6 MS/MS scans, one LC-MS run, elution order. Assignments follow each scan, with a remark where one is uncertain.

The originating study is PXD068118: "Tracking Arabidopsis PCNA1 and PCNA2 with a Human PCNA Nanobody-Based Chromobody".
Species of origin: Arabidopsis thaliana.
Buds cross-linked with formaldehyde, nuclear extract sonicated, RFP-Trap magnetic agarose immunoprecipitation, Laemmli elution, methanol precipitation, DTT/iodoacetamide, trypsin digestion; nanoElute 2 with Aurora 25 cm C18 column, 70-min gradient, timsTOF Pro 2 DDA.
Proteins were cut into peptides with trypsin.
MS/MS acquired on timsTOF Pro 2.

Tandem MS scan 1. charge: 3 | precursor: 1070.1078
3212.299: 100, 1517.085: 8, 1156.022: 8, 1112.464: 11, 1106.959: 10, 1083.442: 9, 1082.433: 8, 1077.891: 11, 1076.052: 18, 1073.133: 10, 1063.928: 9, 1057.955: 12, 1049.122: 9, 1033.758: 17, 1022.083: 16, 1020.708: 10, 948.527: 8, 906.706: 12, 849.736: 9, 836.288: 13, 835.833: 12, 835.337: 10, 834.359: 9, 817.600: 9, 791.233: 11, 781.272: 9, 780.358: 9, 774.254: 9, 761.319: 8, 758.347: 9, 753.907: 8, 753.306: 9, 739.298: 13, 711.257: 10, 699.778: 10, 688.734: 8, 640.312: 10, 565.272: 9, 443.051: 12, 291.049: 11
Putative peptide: GGQGHGC(cam)VSGGQPSGC(cam)GQPESNPC(cam)SQSYSQR at M+1 30% / GGQGHGC(cam)VSGGQ(deam)PSGC(cam)GQPESNPC(cam)SQSYSQR 10% / GGQGHGC(cam)VSGGQPSGC(cam)GQ(deam)PESNPC(cam)SQSYSQR 10%
Precursor neutral mass: 3207.302 Da (M+1 peak)
Identified fragments (top candidate): 640.31 is y5, 753.31 is b8, 761.32 is y13-H2O 2+, 834.36 is y14 2+, 1082.43 is b12, 1083.44 is b12 isotope, 1112.46 is y9, 1517.09 is b30 2+

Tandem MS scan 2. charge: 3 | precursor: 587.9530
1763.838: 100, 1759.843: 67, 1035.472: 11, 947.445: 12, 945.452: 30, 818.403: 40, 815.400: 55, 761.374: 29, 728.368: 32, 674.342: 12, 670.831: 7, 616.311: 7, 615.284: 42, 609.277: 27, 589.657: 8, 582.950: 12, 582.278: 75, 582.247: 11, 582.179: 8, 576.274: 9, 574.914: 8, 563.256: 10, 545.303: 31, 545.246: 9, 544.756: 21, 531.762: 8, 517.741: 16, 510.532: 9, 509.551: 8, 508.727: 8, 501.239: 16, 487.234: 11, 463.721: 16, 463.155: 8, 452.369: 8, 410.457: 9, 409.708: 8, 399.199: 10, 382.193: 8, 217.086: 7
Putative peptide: no reliable match
Precursor neutral mass: 1760.837 Da

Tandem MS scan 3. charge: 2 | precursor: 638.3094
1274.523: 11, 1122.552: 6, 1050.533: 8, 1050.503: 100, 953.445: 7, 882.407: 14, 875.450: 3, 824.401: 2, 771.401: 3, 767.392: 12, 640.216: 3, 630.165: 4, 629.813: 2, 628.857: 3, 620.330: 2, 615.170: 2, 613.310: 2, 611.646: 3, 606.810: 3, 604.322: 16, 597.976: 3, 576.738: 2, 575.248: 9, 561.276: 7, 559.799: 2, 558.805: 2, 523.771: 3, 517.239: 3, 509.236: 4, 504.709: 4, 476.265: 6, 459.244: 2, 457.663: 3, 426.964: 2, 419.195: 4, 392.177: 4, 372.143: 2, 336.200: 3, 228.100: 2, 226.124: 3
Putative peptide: (+26)-AGAPADYQPGFR 80%
Precursor neutral mass: 1274.604 Da
Identified fragments: 459.24 is y4-NH3, 476.27 is y4, 509.24 is b6, 517.24 is y9-NH3 2+, 561.28 is y10 2+, 575.25 is internal PADYQ, 604.32 is y5, 767.39 is y6, 882.41 is y7, 953.45 is y8, 1050.50 is y9

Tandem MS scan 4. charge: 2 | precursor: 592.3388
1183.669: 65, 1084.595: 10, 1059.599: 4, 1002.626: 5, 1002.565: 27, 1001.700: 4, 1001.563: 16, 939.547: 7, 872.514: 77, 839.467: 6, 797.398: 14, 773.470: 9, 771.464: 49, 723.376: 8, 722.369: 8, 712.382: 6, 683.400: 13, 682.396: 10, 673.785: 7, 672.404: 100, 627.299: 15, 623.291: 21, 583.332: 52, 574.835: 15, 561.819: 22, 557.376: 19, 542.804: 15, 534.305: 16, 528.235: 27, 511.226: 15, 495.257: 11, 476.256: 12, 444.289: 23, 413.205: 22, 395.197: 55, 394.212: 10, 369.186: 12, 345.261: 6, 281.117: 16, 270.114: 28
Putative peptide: not identified
Precursor neutral mass: 1182.663 Da

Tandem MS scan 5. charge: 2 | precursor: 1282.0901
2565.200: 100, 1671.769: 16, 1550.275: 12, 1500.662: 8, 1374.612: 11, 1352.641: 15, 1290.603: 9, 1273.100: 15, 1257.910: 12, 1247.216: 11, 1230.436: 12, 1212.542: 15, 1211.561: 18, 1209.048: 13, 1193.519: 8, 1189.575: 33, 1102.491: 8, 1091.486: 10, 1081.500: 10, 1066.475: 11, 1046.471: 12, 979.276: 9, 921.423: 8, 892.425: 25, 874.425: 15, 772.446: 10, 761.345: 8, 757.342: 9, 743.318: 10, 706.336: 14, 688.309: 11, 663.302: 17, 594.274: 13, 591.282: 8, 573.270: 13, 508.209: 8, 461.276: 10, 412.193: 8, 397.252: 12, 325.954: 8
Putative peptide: SVSLTC(cam)MIN(deam)GFYPSDISVEWEK 55%
Precursor neutral mass: 2562.166 Da
Identified fragments: 573.27 is y4-H2O, 591.28 is y4, 761.35 is b7-H2O, 874.43 is b8-H2O, 892.43 is b8, 1046.47 is b10-H2O, 1189.58 is y10, 1193.52 is b11-H2O, 1211.56 is b11, 1273.10 is parent-H2O 2+, 1352.64 is y11, 1374.61 is b12, 1671.77 is y14

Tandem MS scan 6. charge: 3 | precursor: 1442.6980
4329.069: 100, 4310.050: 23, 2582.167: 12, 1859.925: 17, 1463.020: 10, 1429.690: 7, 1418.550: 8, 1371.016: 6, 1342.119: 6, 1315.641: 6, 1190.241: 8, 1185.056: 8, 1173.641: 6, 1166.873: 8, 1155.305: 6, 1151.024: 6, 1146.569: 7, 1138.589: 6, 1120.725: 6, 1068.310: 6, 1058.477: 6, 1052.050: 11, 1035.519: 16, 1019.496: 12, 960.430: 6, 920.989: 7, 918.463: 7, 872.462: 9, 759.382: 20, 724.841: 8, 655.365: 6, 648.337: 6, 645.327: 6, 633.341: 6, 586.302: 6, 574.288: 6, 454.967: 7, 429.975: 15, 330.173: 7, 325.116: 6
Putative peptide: DTLMISRTPEVTCVVVDVSQDDPEVQFTWYINNEQVR 90%
Precursor neutral mass: 4325.072 Da
Identified fragments: 574.29 is b5, 645.33 is y5, 759.38 is y6, 872.46 is y7, 918.46 is b8, 1019.50 is y16 2+, 1035.52 is y8, 1315.64 is b24 2+, 1429.69 is b13-H2O, 1859.93 is b17, 2582.17 is y21